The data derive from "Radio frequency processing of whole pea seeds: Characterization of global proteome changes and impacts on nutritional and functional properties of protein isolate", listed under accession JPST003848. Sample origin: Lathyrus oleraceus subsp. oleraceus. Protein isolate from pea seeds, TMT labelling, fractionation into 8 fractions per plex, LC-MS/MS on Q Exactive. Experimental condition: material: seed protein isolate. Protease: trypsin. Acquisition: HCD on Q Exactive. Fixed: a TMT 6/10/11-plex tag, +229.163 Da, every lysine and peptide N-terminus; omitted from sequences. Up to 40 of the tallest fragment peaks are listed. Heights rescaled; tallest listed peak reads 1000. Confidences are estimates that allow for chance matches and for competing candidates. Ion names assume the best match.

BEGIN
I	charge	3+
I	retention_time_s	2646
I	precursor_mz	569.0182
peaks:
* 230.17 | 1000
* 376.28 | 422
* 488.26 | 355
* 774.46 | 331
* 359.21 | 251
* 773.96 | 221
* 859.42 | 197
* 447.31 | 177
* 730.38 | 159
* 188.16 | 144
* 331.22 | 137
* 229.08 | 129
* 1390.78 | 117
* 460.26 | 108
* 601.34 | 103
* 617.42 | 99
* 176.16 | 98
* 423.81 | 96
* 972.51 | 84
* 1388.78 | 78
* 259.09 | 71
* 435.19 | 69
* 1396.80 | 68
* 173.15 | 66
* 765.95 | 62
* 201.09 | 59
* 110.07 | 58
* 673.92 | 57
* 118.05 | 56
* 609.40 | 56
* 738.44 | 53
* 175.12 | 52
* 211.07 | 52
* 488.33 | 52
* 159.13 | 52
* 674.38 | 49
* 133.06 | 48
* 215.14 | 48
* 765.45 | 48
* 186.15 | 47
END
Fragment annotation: {"y1": 376.28, "y3^2+": 423.81, "y4^2+": 488.33, "y6^2+": 609.40, "y7^2+": 673.92, "b1": 359.21, "b2": 488.26, "b3": 601.34, "b4": 730.38, "b5": 859.42, "b6": 972.51, "a1": 331.22, "a2": 460.26, "whole tag": 230.17}
Possible identities:
  EQ[Deamidated]IEELKK: firm, 99%
Elemental formula: C68[13C]12H136N13[15N]3O23; Theoretical neutral mass: 1704.0278 Da; Precursor error: +2.9 ppm; Intensity explained: 57%; Backbone bonds with an ion: 7 of 7; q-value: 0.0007; Protein match: Convicilin (cvc, Q9M3X6); Protein positions: 388-395; Precursor neutral mass: 1704.033 Da